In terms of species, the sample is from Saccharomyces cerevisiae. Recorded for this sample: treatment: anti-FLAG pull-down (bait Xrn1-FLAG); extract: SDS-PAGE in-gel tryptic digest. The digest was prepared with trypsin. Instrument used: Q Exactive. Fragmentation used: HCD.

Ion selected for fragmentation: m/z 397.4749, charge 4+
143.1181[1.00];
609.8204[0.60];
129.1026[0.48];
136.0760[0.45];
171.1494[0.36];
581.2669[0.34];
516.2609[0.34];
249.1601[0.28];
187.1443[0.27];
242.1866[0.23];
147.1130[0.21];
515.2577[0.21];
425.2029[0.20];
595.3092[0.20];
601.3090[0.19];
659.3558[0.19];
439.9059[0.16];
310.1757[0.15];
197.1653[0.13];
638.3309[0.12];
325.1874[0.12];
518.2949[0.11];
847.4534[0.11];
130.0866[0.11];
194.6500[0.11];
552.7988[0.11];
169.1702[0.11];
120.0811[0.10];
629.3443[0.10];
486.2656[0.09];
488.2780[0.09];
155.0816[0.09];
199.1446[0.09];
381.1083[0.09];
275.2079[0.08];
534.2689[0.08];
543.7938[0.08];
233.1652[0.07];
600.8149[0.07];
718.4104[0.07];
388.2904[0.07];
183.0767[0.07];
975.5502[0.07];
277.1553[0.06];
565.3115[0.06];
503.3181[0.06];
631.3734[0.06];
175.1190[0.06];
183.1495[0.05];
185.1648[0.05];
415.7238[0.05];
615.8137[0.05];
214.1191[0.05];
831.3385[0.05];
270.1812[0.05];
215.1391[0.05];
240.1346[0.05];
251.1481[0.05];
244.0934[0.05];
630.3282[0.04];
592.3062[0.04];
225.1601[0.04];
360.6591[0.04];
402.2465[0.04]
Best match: (cam)-IVVNEKESQDLKK (tentative, 60%)
Identified fragments:
143.1181[1.00] <a1>;
609.8204[0.60] <y10^2+>;
129.1026[0.48] <y1-18>;
136.0760[0.45] <?>;
171.1494[0.36] <internal-VV-28>;
581.2669[0.34] <?>;
516.2609[0.34] <?>;
249.1601[0.28] <?>;
187.1443[0.27] <?>;
242.1866[0.23] <a2>;
147.1130[0.21] <y1>;
515.2577[0.21] <?>;
425.2029[0.20] <?>;
595.3092[0.20] <b5-17>;
601.3090[0.19] <y10-17^2+>;
659.3558[0.19] <y11^2+>;
439.9059[0.16] <y11^3+>;
310.1757[0.15] <?>;
197.1653[0.13] <?>;
638.3309[0.12] <?>;
325.1874[0.12] <?>;
518.2949[0.11] <?>;
847.4534[0.11] <y7>;
130.0866[0.11] <y1-17>;
194.6500[0.11] <y3^2+>;
552.7988[0.11] <y9^2+>;
169.1702[0.11] <?>;
120.0811[0.10] <?>;
629.3443[0.10] <?>;
486.2656[0.09] <?>;
488.2780[0.09] <y8^2+>;
155.0816[0.09] <?>;
199.1446[0.09] <internal-VV>;
381.1083[0.09] <?>;
275.2079[0.08] <y2>;
534.2689[0.08] <b9-17^2+>;
543.7938[0.08] <y9-18^2+>;
233.1652[0.07] <?>;
600.8149[0.07] <y10-18^2+>;
718.4104[0.07] <y6>;
388.2904[0.07] <y3>;
183.0767[0.07] <?>;
975.5502[0.07] <y8>;
277.1553[0.06] <?>;
565.3115[0.06] <?>;
503.3181[0.06] <y4>;
631.3734[0.06] <y5>;
175.1190[0.06] <?>;
183.1495[0.05] <?>;
185.1648[0.05] <?>;
415.7238[0.05] <?>;
615.8137[0.05] <?>;
214.1191[0.05] <internal-VN>;
831.3385[0.05] <?>;
270.1812[0.05] <b2>;
215.1391[0.05] <?>;
240.1346[0.05] <?>;
251.1481[0.05] <?>;
244.0934[0.05] <internal-NE>;
630.3282[0.04] <?>;
592.3062[0.04] <?>;
225.1601[0.04] <?>;
360.6591[0.04] <?>;
402.2465[0.04] <?>